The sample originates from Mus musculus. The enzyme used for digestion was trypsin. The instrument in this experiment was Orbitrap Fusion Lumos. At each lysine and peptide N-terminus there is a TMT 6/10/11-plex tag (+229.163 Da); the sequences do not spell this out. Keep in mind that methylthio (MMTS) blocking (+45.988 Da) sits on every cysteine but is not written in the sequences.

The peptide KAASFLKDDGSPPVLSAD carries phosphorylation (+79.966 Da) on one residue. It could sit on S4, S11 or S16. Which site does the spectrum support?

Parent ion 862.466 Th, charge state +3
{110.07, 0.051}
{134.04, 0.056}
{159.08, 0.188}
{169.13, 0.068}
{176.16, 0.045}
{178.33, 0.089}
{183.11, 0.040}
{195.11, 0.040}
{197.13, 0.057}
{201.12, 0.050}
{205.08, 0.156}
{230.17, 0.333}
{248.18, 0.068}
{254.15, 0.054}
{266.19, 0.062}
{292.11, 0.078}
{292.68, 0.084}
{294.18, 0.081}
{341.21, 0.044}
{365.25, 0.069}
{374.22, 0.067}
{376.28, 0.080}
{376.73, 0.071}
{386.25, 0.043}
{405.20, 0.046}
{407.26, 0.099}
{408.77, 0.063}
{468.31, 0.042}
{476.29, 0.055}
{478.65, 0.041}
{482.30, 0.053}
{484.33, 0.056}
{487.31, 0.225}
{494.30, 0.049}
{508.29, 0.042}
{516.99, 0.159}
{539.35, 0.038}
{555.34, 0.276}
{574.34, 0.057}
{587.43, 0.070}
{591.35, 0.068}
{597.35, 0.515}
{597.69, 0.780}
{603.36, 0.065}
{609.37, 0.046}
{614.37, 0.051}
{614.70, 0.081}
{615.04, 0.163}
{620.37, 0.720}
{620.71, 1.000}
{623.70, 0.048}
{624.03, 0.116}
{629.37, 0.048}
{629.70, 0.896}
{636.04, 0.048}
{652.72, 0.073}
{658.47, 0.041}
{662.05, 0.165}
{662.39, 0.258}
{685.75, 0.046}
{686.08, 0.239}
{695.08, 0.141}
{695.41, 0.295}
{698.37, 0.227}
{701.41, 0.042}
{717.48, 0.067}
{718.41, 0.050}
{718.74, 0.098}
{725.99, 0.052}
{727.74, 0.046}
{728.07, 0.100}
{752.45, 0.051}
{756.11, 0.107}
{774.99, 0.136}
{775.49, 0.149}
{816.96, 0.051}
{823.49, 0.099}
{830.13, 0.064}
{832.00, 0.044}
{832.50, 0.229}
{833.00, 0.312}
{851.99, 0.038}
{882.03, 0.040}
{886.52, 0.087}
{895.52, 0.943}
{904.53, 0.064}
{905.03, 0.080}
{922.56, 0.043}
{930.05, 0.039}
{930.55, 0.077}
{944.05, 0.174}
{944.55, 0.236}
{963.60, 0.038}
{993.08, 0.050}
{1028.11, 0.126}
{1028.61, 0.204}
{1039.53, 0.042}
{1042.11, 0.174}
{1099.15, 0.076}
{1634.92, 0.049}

With the modification on S11 there is a fit to y3 at 292.11, y4 at 405.20 and y7 at 698.37; with it on S16 there is not. A modification at S11 accounts for b7²⁺ at 717.48, b8²⁺ at 774.99 and b9²⁺ at 832.50, whereas one at S4 does not. KAASFLKDDGS[+79.9663]PPVLSAD, with S11 as the site.

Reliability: very high
Peak labels: {"y1": 134.04, "y2": 205.08, "y3": 292.11, "y4": 405.20, "y7": 698.37, "b1": 587.43, "b2": 658.47, "b3²⁺": 365.25, "b4²⁺": 408.77, "b5": 963.60, "b5²⁺": 482.30, "b7²⁺": 717.48, "b8²⁺": 774.99, "b9²⁺": 832.50, "b11-H3PO4²⁺": 895.52, "b12-H3PO4²⁺": 944.05, "b14-H3PO4²⁺": 1042.11, "PPV internal": 294.18, "PPVL internal": 407.26, "PPVLS internal": 494.30, "whole tag": 230.17, "b8²⁺ M+1": 775.49, "b9²⁺ M+1": 833.00, "b12-H3PO4²⁺ M+1": 944.55}